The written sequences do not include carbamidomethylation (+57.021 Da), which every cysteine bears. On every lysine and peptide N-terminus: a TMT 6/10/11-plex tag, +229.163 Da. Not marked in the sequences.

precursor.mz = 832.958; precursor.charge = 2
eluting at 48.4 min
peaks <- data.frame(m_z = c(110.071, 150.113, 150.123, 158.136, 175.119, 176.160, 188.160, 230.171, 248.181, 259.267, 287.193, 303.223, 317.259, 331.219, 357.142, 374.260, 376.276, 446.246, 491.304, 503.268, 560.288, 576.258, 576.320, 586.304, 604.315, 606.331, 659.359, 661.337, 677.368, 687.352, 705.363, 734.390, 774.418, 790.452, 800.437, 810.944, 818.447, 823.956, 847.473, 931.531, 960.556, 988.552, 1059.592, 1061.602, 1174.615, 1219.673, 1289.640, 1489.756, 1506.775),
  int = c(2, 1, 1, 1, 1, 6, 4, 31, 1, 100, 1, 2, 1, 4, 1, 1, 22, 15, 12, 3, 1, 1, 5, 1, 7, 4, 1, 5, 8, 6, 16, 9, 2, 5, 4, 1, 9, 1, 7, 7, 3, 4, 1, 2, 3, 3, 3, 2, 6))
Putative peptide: TDGTTILGADDK
Confidence: almost certain
Calculated monoisotopic mass: 1663.9034 Da; Share of listed intensity explained: 58%; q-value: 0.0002; From protein: Uncharacterized protein YqjE (yqjE, P54542); Precursor neutral mass: 1663.901 Da; Stretches of unproven order: none
Ion assignments:
ion	m/z
whole tag	230.171
y_1	376.276
b_5	705.363
b_2	446.246
y_2	491.304
b_6	818.447
y_5	734.390
y_4	677.368
y_6	847.473
b_4	604.315
b_7	931.531
b_5-H2O	687.352
a_6	790.452
a_4	576.320
b_6-H2O	800.437
b_1	331.219
b_8	988.552
y_3	606.331
y_10	1219.673
b_10	1174.615
b_3	503.268
y_7	960.556
b_11	1289.640
a_1	303.223
y_8	1061.602
b_9	1059.592
prec-H2O^2+	823.956
b_4-H2O	586.304
y_4-H2O	659.359

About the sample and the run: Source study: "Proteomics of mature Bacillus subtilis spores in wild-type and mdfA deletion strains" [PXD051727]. The sample comes from Bacillus subtilis PY79. The sample: strain: PY79; material: mature spores; extract: high pH reversed-phase peptide fraction; fraction: 2. Peptides were produced with trypsin as the protease. For these measurements the instrument was Orbitrap Fusion.